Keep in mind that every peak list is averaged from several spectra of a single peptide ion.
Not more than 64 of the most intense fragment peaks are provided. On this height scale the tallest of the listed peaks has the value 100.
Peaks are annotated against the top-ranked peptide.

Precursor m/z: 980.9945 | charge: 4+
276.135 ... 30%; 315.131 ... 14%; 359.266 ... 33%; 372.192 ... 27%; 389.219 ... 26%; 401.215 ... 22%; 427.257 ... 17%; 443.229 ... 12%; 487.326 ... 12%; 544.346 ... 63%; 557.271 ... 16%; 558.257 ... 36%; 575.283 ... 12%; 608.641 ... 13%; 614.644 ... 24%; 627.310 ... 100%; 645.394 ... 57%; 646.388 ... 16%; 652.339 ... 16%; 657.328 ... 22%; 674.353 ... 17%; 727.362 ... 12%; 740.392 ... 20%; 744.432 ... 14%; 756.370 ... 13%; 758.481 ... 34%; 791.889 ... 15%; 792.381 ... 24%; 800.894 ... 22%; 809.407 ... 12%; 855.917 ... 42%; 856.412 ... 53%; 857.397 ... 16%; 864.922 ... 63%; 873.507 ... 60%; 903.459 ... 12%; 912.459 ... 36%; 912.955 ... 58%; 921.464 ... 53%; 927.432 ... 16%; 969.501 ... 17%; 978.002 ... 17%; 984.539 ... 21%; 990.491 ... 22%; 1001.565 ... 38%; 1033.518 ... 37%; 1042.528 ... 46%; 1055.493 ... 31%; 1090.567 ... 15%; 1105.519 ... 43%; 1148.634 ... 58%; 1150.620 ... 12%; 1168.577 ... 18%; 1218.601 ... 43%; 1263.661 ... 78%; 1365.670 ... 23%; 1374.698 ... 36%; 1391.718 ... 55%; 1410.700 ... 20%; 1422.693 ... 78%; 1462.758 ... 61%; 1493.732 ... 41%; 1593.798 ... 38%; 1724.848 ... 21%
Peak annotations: y3 +VIK 359.266 | y4 +Q 487.326 | y5 +G 544.346 | y6 +T 645.394 | y7 +L 758.481 | y8 +D 873.507 | y9 +Q 1001.565 | y10 +F 1148.634 | y11 +D 1263.661 | y12 +Q 1391.718 | y13 +A 1462.758 | y14 +M 1593.798 | y15 +M 1724.848 | b2 +QF 276.135 | b3 +L 389.219 | b5 +AD 575.283 | b6 +V 674.353 | b15²⁺ 800.894 | b16²⁺ +Q 864.922 | b17²⁺ +L 921.464 | b18²⁺ +L 978.002 | b19²⁺ +E 1042.528 | y9-NH3 984.539 | y12-NH3 1374.698 | b3-NH3 372.192 | b4-NH3 443.229 | b5-H2O 557.271 | b5-NH3 558.257 | b6-NH3 657.328 | b14-H2O²⁺ 756.370 | b15-H2O²⁺ 791.889 | b15-NH3²⁺ 792.381 | b16-H2O²⁺ 855.917 | b16-NH3²⁺ 856.412 | b17-H2O²⁺ 912.459 | b17-NH3²⁺ 912.955 | b18-NH3²⁺ 969.501 | b19-H2O²⁺ 1033.518 | b20-NH3²⁺ 1090.567 | int(AQD) 315.131 | y6+i 646.388
Matches:
1. QFLADVPAHTSFTNAQLLEIMMAQDFQDLTGQVIK 0.99
Formula: C175H274N44O54S2; Calculated mass: 3919.9488 Da; Bond coverage: 22 of 34; Organism: Escherichia coli

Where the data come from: This one is from Escherichia coli. Fragment ions were generated by HCD.